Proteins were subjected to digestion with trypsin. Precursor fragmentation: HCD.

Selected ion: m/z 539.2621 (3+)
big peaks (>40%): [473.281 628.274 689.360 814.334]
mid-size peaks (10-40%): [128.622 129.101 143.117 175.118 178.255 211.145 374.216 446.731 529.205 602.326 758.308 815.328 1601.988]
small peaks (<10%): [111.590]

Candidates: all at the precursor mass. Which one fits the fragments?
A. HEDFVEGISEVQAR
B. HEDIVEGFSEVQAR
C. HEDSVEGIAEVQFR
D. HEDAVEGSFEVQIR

Candidate A, HEDFVEGISEVQAR.

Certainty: very strong
Peak labels: 175.118 -> y1; 374.216 -> y3; 473.281 -> y4; 529.205 -> b4; 602.326 -> y5; 628.274 -> b5; 689.360 -> y6; 814.334 -> b7